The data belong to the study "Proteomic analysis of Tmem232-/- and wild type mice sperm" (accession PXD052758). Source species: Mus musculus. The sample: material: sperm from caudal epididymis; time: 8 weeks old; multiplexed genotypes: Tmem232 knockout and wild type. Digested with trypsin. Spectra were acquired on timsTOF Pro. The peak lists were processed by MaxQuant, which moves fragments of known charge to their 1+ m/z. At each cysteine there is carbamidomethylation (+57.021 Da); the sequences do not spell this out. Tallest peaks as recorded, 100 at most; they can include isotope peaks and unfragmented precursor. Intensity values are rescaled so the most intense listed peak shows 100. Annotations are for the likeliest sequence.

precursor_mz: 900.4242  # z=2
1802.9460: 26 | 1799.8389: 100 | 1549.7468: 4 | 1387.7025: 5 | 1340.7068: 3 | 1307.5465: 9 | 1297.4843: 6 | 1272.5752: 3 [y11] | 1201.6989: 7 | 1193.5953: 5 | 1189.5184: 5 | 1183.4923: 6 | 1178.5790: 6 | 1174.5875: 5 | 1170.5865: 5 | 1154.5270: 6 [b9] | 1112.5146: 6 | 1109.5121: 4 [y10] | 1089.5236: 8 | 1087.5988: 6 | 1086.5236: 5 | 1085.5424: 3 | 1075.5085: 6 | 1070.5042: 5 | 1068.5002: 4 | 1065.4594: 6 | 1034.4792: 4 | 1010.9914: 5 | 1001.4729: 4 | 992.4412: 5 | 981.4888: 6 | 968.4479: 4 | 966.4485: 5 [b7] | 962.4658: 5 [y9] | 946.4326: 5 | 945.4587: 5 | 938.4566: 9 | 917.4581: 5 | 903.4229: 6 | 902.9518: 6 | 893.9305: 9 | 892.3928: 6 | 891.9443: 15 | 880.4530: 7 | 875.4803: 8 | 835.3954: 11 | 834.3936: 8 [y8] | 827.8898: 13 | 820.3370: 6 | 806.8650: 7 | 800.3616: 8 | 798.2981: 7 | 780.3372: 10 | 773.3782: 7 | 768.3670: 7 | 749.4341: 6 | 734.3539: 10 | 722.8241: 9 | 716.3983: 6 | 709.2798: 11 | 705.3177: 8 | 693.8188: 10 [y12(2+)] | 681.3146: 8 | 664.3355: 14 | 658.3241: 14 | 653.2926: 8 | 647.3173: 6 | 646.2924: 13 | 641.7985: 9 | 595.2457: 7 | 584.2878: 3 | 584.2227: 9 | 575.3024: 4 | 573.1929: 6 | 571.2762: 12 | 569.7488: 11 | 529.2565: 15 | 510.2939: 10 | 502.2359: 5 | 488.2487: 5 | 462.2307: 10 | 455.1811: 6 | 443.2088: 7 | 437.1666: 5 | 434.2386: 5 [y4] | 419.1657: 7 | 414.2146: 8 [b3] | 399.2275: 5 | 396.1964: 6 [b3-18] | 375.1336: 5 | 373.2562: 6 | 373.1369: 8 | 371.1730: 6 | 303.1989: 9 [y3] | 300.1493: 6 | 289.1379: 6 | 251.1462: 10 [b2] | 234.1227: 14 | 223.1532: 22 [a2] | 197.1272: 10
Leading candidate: HLYNYFQTSPDMGVK
Chance of being right: 90%
Modified residues: none | Molecular formula: C82H118N20O24S | Calculated monoisotopic mass: 1798.8349 Da | Precursor error: -0.6 ppm | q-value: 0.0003 | From protein: Predicted gene, 61592 (Gm61592, A0ABA7IW14) | Protein positions: 387-401 | Taxon: Mus musculus | Order not shown by the fragments: H1-L2, T8-S9, P10-D11, G13-K15